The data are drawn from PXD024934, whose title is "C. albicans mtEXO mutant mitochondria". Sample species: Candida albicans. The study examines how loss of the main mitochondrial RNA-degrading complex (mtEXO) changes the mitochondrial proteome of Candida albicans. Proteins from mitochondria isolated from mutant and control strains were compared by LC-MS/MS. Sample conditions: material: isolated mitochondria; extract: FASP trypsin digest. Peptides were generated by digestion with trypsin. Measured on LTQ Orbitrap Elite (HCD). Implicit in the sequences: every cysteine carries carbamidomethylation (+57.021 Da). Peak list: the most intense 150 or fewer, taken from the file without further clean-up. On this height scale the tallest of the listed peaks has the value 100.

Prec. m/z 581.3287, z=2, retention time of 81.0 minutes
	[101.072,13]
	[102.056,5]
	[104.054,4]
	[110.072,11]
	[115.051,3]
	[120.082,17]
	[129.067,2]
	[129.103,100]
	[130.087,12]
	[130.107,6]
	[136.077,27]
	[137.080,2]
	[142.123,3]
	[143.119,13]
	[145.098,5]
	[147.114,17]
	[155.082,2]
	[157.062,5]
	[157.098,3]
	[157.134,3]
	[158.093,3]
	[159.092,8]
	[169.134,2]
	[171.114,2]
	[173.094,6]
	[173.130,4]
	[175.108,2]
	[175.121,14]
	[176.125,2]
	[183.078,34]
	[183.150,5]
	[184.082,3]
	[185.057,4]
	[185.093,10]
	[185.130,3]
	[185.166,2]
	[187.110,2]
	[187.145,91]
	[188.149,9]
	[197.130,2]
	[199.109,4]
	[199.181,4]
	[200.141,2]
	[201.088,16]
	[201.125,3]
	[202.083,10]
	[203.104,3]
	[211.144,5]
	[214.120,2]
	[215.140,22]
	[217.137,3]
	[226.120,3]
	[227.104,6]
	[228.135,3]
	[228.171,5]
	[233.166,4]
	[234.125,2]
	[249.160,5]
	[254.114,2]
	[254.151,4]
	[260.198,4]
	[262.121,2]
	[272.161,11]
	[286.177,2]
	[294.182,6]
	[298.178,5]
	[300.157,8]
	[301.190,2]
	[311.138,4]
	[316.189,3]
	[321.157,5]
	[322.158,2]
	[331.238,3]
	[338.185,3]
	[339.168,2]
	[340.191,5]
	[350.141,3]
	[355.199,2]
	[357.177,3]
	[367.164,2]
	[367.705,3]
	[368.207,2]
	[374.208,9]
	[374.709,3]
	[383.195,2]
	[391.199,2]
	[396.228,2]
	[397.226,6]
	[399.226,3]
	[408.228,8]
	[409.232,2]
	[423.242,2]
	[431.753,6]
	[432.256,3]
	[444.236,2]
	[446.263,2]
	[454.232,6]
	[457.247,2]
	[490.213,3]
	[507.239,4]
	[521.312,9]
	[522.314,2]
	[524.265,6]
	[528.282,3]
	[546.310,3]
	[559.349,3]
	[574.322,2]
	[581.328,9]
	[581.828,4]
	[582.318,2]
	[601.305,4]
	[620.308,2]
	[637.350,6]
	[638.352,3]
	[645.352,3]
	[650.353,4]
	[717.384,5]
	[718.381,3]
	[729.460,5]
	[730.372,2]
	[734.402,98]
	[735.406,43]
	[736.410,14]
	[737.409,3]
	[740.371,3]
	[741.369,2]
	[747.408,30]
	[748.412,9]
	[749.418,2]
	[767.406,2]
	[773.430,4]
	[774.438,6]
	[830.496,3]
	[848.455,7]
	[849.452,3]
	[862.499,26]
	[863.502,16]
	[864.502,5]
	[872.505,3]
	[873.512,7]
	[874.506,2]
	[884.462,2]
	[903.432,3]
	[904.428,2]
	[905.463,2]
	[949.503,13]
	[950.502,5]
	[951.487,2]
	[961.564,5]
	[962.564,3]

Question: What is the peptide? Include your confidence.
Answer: [+42.0106]-SAVKPLWYR - 99%

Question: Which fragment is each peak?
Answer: 102.056 = a_1, 136.077 = immonium Y, 137.080 = immonium Y+i, 158.093 = y_1-17, 159.092 = immonium W, 173.094 = a_2, 175.121 = y_1, 176.125 = y_1+i, 183.078 = b_2-18, 184.082 = b_2-18+i, 201.088 = b_2, 254.151 = b_5-18^2, 272.161 = a_3, 300.157 = b_3, 321.157 = y_2-17, 322.158 = y_2-17+i, 338.185 = y_2, 367.705 = y_5^2, 368.207 = y_5^2+i, 397.226 = internal PLW, 423.242 = y_6-17^2, 431.753 = y_6^2, 432.256 = y_6^2+i, 507.239 = y_3-17, 524.265 = y_3, 581.328 = parent^2, 581.828 = parent^2+i, 637.350 = y_4, 638.352 = y_4+i, 734.402 = y_5, 735.406 = y_5+i, 736.410 = y_5+2i, 737.409 = y_5+3i, 862.499 = y_6, 863.502 = y_6+i, 864.502 = y_6+2i, 961.564 = y_7, 962.564 = y_7+i
Probable second peptide in the scan: SNETGILDAIK (2+, m/z 580.82): 147.114 = y_1, 202.083 = b_2, 260.198 = y_2, 331.238 = y_3, 446.263 = y_4, 559.349 = y_5, 729.460 = y_7